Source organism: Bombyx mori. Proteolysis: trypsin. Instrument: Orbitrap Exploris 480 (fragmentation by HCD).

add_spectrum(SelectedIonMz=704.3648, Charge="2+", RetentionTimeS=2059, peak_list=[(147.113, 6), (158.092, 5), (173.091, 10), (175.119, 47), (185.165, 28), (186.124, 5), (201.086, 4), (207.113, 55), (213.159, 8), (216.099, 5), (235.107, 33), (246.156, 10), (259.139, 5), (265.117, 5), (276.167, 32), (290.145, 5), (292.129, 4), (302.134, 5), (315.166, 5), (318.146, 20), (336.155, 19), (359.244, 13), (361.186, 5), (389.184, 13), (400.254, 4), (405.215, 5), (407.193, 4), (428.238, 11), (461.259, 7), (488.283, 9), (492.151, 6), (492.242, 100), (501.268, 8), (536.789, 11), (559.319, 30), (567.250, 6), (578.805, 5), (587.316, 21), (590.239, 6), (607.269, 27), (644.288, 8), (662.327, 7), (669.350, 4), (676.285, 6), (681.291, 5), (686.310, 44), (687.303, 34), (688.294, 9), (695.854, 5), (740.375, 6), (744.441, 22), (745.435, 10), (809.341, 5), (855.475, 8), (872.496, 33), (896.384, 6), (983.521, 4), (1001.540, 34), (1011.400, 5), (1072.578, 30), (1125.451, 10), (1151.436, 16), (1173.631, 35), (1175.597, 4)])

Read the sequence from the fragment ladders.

Precursor at m/z 704.3648 and 2+, hence neutral mass 1406.715 Da.

The y series is read from the C-terminus and starts from water plus a proton (19.018):
y1 175.119: +156.101 = R
y2 246.156: +71.037 = A
y3 359.244: +113.088 = L/I
y4 488.283: +129.039 = E
y5 559.319: +71.036 = A
y6 744.441: +185.122 = K(+57.02)
y7 872.496: +128.055 = Q
y8 1001.540: +129.044 = E
y9 1072.578: +71.038 = A
y10 1173.631: +101.053 = T
The whole peptide (MH+) lies 234.09 above the last y ion, matching a gap consistent with A + Y, or F + S

With a proton (1.007) as the starting point, the b ladder from the N-terminus reads:
b2 235.107: +234.100 = a gap consistent with A + Y, or F + S, or H + P
b3 336.155: +101.048 = T
b4 407.193: +71.038 = A

Sequence with mass gaps: <234.100>TAEQK(+57.02)AELAR. L = Leu or Ile.

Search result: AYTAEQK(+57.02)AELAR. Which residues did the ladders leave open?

AY accounts for the 234.100 gap (calc. 234.100).
Calculated mass 1406.715 Da; observed 1406.715 Da.

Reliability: 0.90
Peak assignments: {"y1-NH3": 158.092, "internal-TA": 173.091, "y1": 175.119, "internal-AE": 201.086, "a2": 207.113, "b2": 235.107, "y2": 246.156, "internal-YT": 265.117, "internal-TAE": 302.134, "b3-H2O": 318.146, "b3": 336.155, "y3": 359.244, "b4-H2O": 389.184, "b4": 407.193, "y7-NH3++": 428.238, "y4": 488.283, "y8++": 501.268, "y9++": 536.789, "y5": 559.319, "y10-NH3++": 578.805, "y10++": 587.316, "precursor-NH3++": 695.854, "y6": 744.441, "y7-NH3": 855.475, "y7": 872.496, "y8-H2O": 983.521, "y8": 1001.540, "y9": 1072.578, "y10": 1173.631}